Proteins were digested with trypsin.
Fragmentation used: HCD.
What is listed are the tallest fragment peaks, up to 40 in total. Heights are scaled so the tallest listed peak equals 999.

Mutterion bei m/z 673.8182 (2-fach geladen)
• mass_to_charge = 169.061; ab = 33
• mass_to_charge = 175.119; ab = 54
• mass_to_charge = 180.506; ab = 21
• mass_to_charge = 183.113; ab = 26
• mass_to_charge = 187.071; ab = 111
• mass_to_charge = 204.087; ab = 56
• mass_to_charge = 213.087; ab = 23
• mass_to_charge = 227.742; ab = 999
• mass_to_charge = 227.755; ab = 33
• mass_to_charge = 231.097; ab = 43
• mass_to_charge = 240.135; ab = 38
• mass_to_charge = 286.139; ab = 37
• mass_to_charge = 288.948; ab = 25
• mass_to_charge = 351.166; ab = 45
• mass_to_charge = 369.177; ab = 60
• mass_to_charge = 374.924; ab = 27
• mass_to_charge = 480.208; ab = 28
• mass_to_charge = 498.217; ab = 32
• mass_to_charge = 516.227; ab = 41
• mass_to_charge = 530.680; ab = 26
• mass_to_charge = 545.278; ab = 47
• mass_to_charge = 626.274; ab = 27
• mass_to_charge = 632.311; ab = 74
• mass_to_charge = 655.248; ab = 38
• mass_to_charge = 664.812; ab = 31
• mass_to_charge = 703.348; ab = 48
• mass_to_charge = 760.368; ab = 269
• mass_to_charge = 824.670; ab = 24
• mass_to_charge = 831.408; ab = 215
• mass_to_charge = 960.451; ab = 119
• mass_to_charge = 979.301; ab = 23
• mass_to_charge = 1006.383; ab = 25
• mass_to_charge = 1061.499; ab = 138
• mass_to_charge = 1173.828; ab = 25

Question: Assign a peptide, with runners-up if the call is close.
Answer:
1. EGVTEAGASQGGQR: 99%

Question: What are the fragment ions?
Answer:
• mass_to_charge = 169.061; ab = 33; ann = b2-H2O
• mass_to_charge = 175.119; ab = 54; ann = y1
• mass_to_charge = 180.506; ab = 21; ann = ?
• mass_to_charge = 183.113; ab = 26; ann = ?
• mass_to_charge = 187.071; ab = 111; ann = b2
• mass_to_charge = 204.087; ab = 56; ann = ?
• mass_to_charge = 213.087; ab = 23; ann = TE-H2O internal
• mass_to_charge = 227.742; ab = 999; ann = ?
• mass_to_charge = 227.755; ab = 33; ann = ?
• mass_to_charge = 231.097; ab = 43; ann = TE internal
• mass_to_charge = 240.135; ab = 38; ann = ?
• mass_to_charge = 286.139; ab = 37; ann = b3
• mass_to_charge = 288.948; ab = 25; ann = ?
• mass_to_charge = 351.166; ab = 45; ann = ?
• mass_to_charge = 369.177; ab = 60; ann = b4-H2O
• mass_to_charge = 374.924; ab = 27; ann = ?
• mass_to_charge = 480.208; ab = 28; ann = ?
• mass_to_charge = 498.217; ab = 32; ann = b5-H2O
• mass_to_charge = 516.227; ab = 41; ann = b5
• mass_to_charge = 530.680; ab = 26; ann = ?
• mass_to_charge = 545.278; ab = 47; ann = y5
• mass_to_charge = 626.274; ab = 27; ann = b7-H2O
• mass_to_charge = 632.311; ab = 74; ann = y6
• mass_to_charge = 655.248; ab = 38; ann = ?
• mass_to_charge = 664.812; ab = 31; ann = p-H2O++
• mass_to_charge = 703.348; ab = 48; ann = y7
• mass_to_charge = 760.368; ab = 269; ann = y8
• mass_to_charge = 824.670; ab = 24; ann = ?
• mass_to_charge = 831.408; ab = 215; ann = y9
• mass_to_charge = 960.451; ab = 119; ann = y10
• mass_to_charge = 979.301; ab = 23; ann = ?
• mass_to_charge = 1006.383; ab = 25; ann = ?
• mass_to_charge = 1061.499; ab = 138; ann = y11
• mass_to_charge = 1173.828; ab = 25; ann = ?

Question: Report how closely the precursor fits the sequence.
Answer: The m/z calculates to 673.8184, so the error is -0.3 ppm.

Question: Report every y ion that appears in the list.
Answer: y1, y5, y6, y7, y8, y9, y10 and y11.

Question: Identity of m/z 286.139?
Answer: m/z 286.139 corresponds to b3, i.e. the first 3 residues (EGV), charge 1+.

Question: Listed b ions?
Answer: b2, b3 and b5.